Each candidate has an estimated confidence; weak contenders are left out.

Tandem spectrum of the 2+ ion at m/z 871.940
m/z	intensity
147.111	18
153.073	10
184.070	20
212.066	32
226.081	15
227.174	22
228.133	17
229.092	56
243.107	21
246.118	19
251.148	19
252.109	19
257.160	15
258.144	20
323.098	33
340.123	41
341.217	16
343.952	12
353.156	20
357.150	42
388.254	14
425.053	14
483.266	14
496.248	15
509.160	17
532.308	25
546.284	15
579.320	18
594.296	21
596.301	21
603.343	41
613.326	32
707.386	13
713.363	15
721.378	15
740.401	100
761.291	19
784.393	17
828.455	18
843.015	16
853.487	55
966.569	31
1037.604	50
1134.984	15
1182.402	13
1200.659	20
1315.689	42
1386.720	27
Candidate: NNQADYAIIHNTLQK [almost certain]
Source protein: DNA-directed RNA polymerase subunit beta (rpoB, A5FIJ3)
Protein positions: 299-313
Taxon: Flavobacterium johnsoniae
Neutral mass: 1741.865 Da
Specificity: one end was not made by the enzyme
Fragment ions: 147.11: y1; 388.25: y3; 603.34: y5; 740.40: y6; 853.49: y7; 966.57: y8; 1037.60: y9; 1200.66: y10; 1315.69: y11; 1386.72: y12; 229.09: b2; 357.15: b3; 257.16: y2-H2O; 258.14: y2-NH3; 212.07: b2-NH3; 340.12: b3-NH3; 227.17: int II; 243.11: int NQ; 251.15: int IH; 252.11: int HN; 353.16: int HNT

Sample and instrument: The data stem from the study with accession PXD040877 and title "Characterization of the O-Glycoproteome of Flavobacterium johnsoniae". Organism(s): Flavobacterium johnsoniae UW101. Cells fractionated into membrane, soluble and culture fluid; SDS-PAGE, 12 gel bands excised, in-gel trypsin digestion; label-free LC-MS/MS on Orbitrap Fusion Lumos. The sample: strain: UW101; material: soluble fraction; extract: SDS-PAGE gel bands, trypsin digest. The proteins had been digested by trypsin. Instrument: Orbitrap Fusion Lumos.